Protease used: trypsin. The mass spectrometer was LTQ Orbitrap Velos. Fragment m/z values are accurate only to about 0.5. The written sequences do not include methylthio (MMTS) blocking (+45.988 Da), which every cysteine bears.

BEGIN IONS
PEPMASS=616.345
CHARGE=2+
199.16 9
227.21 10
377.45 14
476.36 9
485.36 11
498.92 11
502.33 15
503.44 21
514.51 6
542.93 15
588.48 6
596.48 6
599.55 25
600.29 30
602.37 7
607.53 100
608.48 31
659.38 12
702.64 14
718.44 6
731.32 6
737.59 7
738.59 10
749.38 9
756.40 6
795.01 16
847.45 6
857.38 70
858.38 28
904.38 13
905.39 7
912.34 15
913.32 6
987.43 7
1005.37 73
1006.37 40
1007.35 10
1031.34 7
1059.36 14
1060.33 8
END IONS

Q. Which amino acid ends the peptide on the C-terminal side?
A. Lysine (K)

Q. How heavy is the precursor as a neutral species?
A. Taking the proton mass 1.00728 off the m/z and then multiplying by 2 gives 1230.675 Da.

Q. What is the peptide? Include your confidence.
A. LITGEEISLEK (99%)

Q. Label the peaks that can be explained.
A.
476.36  y4
718.44  y6
847.45  y7
904.38  y8
1005.37  y9
503.44  y9++
227.21  b2
514.51  b5
756.40  b7
987.43  y9-H2O
199.16  a2
607.53  parent-H2O++
905.39  y8 isotope
1006.37  y9 isotope